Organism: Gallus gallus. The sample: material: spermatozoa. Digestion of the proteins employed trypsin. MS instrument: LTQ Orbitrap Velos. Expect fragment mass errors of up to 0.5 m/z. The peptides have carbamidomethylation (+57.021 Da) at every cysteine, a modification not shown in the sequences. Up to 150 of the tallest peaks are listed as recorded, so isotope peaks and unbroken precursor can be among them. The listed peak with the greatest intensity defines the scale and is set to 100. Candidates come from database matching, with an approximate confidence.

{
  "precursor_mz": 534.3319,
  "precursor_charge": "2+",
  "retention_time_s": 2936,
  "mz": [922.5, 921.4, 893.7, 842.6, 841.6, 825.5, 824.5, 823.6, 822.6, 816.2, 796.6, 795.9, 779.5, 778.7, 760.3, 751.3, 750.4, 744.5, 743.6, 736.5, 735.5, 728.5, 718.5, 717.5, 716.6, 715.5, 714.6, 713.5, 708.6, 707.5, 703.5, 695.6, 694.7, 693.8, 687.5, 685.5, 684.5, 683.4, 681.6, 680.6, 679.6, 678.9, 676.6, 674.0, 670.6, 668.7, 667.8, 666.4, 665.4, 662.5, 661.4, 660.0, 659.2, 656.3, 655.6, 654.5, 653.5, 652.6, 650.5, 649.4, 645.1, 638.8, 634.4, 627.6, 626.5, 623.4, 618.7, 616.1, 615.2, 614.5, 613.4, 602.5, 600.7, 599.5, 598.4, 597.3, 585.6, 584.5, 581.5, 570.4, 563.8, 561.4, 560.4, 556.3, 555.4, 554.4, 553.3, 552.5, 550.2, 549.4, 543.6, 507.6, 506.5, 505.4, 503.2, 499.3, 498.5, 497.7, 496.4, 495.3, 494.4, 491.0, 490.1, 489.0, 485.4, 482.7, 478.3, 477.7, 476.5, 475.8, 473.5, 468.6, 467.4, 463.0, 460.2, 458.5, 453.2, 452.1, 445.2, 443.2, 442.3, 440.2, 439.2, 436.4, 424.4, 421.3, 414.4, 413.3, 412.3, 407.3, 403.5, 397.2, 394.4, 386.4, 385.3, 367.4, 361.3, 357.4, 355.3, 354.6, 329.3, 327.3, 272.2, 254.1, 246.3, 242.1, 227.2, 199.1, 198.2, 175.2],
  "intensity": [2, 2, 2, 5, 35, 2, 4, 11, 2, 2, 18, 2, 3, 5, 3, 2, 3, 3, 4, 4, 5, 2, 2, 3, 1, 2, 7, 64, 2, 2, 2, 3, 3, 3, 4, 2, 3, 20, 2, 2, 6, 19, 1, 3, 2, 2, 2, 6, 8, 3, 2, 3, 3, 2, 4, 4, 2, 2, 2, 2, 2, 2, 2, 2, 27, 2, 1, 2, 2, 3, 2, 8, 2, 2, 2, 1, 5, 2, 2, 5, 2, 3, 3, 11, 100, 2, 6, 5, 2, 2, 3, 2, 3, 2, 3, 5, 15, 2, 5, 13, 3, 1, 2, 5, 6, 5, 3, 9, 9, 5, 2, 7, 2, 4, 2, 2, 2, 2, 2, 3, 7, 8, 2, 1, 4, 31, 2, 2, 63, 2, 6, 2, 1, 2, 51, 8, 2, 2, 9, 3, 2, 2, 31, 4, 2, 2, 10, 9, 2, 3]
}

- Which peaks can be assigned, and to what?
  175.2 y1+ +R, 272.2 y2+ +P, 385.3 y3+ +I, 498.5 y4+ +I, 555.4 y5+ +G, 626.5 y6+ +A, 713.5 y7+ +S, 841.6 y8+ +Q, 421.3 y8++, 227.2 b2+ +LL, 355.3 b3+ +Q, 442.3 b4+ +S, 570.4 b6+ +AG, 683.4 b7+ +I, 796.6 b8+ +I, 893.7 b9+ +P, 367.4 y3-H2O+, 823.6 y8-H2O+, 412.3 y8-H2O++, 495.3 b5-H2O+, 665.4 b7-H2O+, 199.1 a2+, 414.4 a4+, 386.4 y3+ 13C, 499.3 y4+ 13C, 556.3 y5+ 13C, 627.6 y6+ 13C, 684.5 b7+ 13C, 714.6 y7+ 13C, 842.6 y8+ 13C

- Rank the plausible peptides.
  LLQSAGIIPR
Reliability: 0.99